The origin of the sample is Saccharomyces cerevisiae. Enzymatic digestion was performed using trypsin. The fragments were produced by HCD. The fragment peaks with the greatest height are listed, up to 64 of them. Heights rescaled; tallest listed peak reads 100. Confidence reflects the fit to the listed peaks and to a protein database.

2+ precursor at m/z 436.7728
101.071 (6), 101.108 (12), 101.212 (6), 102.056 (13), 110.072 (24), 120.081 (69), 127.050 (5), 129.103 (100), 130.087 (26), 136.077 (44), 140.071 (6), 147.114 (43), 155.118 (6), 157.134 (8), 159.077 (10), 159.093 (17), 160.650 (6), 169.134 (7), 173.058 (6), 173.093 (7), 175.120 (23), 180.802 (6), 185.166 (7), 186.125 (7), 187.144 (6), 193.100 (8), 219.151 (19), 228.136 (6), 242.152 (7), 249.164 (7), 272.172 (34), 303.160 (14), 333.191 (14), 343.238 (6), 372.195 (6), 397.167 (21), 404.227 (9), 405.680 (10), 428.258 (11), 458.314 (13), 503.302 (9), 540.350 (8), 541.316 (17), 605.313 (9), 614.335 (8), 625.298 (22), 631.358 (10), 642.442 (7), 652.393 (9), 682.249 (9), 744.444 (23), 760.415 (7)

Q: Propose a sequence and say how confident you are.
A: KLQVAWK - 99%

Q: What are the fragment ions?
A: 147.114 -> y1, 333.191 -> y2, 404.227 -> y3, 503.302 -> y4, 631.358 -> y5, 744.444 -> y6, 540.350 -> b5, 129.103 -> y1-H2O, 130.087 -> y1-NH3, 614.335 -> y5-NH3, 101.108 -> a1, 428.258 -> precursor-NH3^2, 101.071 -> immonium Q, 159.093 -> immonium W